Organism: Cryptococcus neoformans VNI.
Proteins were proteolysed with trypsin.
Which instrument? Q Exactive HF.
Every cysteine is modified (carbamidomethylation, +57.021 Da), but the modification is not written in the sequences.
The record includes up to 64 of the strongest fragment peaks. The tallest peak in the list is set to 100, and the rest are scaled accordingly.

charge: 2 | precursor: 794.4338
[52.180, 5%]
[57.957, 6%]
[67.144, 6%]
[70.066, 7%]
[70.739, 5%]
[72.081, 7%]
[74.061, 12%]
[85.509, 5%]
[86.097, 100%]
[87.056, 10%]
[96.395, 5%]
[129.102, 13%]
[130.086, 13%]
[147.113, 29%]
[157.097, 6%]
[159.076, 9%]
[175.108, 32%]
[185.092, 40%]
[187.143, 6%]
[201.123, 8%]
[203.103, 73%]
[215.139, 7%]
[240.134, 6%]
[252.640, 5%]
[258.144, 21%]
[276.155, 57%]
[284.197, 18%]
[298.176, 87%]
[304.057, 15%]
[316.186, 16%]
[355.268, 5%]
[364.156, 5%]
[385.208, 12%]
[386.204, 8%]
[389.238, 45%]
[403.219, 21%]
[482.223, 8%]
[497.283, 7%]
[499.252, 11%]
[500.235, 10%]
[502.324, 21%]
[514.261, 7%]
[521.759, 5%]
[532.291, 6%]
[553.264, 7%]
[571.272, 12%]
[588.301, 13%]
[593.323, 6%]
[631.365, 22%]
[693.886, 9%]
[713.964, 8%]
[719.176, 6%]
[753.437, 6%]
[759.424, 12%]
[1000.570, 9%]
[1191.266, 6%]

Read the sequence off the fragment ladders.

The precursor sits at m/z 794.4338 with charge 2+, so the neutral mass is 1586.853 Da.

Stepping through the y ions from the C-terminus, beginning from water plus a proton (19.018):
y1 147.113: +128.095 = K
y2 276.155: +129.042 = E
y3 389.238: +113.083 = L/I
y4 502.324: +113.086 = L/I
y5 631.365: +129.041 = E
y6 759.424: +128.059 = Q
y8 1000.570: +241.146 = perhaps L/I + Q (order unknown)
Last y -> MH+ (whole peptide): 587.29 = residues left unassigned

b series from the N-terminal end, starting value H+ (1.007):
b2 203.103: +202.096 = perhaps A + M, or T + T (order unknown)
b3 316.186: +113.083 = L/I
b4 403.219: +87.033 = S
b6 588.301: +185.082 = perhaps A + N, or G + Q (order unknown)

Sequence with mass gaps: {202.096}LS{185.082}{241.146}QELLEK. Read L as L or I.

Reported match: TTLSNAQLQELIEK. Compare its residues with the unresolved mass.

The gap of 202.096 is TT, calculated 202.095.
The gap of 185.082 is NA, calculated 185.080.
The gap of 241.146 is QL, calculated 241.143.
The whole peptide comes to 1586.852 Da, against 1586.853 measured.

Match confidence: 99%
Fragment assignments:
* 86.097 = immonium L/I
* 298.176 = b3-H2O
* 203.103 = b2
* 276.155 = y2
* 389.238 = y3
* 185.092 = b2-H2O
* 175.108 = a2
* 147.113 = y1
* 631.365 = y5
* 502.324 = y4
* 403.219 = b4
* 258.144 = y2-H2O
* 316.186 = b3
* 129.102 = y1-H2O
* 130.086 = y1-NH3
* 588.301 = b6
* 759.424 = y6
* 571.272 = b6-NH3
* 385.208 = b4-H2O
* 74.061 = a1
* 499.252 = b5-H2O
* 87.056 = immonium N
* 500.235 = b5-NH3
* 1000.570 = y8
* 386.204 = LSNA internal
* 201.123 = LS internal
* 215.139 = TL internal
* 187.143 = TL-CO internal
* 593.323 = y10²⁺